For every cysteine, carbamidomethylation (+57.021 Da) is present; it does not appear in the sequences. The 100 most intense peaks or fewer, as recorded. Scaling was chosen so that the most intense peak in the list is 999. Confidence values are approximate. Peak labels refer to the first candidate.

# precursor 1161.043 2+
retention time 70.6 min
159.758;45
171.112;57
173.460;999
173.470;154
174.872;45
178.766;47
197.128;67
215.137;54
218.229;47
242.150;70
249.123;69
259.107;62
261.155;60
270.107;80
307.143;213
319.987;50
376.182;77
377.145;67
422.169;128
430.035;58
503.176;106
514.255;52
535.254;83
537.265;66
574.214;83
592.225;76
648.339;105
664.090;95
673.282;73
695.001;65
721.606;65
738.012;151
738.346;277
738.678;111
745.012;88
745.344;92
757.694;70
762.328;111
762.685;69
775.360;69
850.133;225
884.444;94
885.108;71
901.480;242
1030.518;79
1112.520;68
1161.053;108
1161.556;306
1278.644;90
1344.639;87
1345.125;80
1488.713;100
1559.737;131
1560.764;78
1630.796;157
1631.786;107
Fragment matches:
| m/z | ion |
|---|---|
| 242.150 | internal-AVA |
| 249.123 | a2 |
| 259.107 | b2-H2O |
| 307.143 | y2 |
| 422.169 | y3 |
| 503.176 | b4-H2O |
| 535.254 | y4 |
| 574.214 | b5-H2O |
| 592.225 | b5 |
| 648.339 | y5 |
| 673.282 | b6-H2O |
| 762.328 | b7 |
| 884.444 | y8-NH3 |
| 901.480 | y8 |
| 1030.518 | y9 |
| 1488.713 | y13 |
| 1559.737 | y14 |
| 1630.796 | y15 |
| 1631.786 | y15 iso1 |
Candidates, best first:
1. EFEDAVAAAQQMEGPVLIDCK [0.99]
Chemical formula: C99H157N25O35S2 | Calculated monoisotopic mass: 2320.0715 Da | Intensity explained: 33% | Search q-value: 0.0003 | Precursor neutral mass: 2320.071 Da | Order not fixed by the main ion series: E1-A5, A9-M12, G14-V16, C20-K21

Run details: Digested with trypsin. Note that the data were acquired on Orbitrap Fusion with HCD fragmentation.